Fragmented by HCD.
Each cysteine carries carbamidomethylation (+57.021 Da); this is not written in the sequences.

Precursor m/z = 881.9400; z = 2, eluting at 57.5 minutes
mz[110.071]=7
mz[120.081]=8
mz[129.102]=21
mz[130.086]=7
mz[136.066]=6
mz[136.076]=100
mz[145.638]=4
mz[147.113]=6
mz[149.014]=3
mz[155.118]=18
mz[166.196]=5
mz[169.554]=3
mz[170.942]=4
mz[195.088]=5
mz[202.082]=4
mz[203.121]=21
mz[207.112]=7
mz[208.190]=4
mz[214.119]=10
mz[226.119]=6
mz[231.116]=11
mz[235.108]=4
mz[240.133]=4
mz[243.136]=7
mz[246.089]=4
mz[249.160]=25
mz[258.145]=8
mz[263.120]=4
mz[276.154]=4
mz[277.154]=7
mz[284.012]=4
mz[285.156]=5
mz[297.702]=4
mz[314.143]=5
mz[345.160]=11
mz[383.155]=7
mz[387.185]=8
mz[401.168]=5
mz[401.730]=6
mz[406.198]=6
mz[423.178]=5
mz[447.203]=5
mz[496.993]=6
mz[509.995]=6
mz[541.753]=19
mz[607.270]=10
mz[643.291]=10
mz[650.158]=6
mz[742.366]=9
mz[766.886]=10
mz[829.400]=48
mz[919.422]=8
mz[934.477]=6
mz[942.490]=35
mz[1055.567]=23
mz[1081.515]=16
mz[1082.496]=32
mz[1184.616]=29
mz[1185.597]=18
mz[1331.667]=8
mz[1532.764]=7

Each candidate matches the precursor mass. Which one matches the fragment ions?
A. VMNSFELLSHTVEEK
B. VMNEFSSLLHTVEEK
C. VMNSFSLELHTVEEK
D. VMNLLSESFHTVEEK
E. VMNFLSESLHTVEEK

Choice A, VMNSFELLSHTVEEK.

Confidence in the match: confident
Annotated peaks:
| m/z | ion |
|---|---|
| 147.113 | y1 |
| 276.154 | y2 |
| 742.366 | y6 |
| 829.400 | y7 |
| 942.490 | y8 |
| 1055.567 | y9 |
| 1184.616 | y10 |
| 1331.667 | y11 |
| 1532.764 | y13 |
| 766.886 | y13^2 |
| 231.116 | b2 |
| 345.160 | b3 |
| 934.477 | b8 |
| 129.102 | y1-H2O |
| 130.086 | y1-NH3 |
| 258.145 | y2-H2O |
| 387.185 | y3-H2O |
| 406.198 | y7-H2O^2 |
| 203.121 | a2 |
| 110.071 | immonium H |
| 120.081 | immonium F |